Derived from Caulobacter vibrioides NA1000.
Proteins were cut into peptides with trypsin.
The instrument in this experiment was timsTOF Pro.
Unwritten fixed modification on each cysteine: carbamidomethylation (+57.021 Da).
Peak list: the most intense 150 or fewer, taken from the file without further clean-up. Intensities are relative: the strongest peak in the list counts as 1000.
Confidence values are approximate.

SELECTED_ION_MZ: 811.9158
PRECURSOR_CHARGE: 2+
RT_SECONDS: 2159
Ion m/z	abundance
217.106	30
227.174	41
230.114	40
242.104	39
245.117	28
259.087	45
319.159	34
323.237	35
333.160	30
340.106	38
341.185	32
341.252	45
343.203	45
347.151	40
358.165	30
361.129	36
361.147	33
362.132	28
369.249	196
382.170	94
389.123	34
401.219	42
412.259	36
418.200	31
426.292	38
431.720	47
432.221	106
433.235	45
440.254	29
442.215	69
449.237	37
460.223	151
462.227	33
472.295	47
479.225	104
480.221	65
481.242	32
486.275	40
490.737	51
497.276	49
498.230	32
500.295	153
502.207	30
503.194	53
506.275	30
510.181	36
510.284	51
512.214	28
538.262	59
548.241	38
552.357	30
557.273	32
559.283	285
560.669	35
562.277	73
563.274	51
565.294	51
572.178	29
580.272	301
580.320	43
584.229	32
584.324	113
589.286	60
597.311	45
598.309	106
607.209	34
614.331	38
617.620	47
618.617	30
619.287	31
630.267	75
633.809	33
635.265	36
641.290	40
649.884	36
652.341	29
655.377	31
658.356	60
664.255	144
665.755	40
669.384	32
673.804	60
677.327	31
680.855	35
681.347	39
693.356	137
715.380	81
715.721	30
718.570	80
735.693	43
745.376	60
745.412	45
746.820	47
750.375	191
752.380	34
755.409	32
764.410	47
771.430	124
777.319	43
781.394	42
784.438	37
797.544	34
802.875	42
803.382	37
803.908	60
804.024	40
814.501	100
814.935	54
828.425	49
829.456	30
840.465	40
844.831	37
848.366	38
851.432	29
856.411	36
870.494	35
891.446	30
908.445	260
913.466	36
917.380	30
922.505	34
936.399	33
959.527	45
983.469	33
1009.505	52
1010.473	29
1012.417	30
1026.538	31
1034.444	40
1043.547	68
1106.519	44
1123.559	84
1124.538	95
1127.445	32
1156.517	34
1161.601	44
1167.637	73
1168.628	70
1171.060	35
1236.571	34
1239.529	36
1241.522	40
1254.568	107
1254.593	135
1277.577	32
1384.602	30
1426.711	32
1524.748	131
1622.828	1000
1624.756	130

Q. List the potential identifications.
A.
* VGLVMNTGTGLTPHPE, near certain

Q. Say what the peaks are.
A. parent 1622.828; y5 580.272; y9 908.445; b4 369.249; y7 750.375; b5 500.295; y6 693.356; y12 1254.568; y4 479.225; y3 382.170; b7 715.380; y11^2 562.277; b11 1043.547; y10 1009.505; a5 472.295; b6-NH3 597.311; a4 341.252; y11-NH3 1106.519; int(GLVM) 401.219; b14-NH3^2 681.347; b6 614.331; b9-NH3 856.411; b14-H2O^2 680.855; y12-H2O 1236.571; y12-NH3^2 619.287; y13^2 677.327; b11-NH3 1026.538; y8 851.432; y2 245.117

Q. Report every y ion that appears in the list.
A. y2, y3, y4, y5, y6, y7, y8, y9, y10, y11, y12 and y13.

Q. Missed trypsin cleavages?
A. It has none.

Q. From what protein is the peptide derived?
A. Amidase family protein (CCNA_01384, A0A0H3C7T1), residues 279 to 294.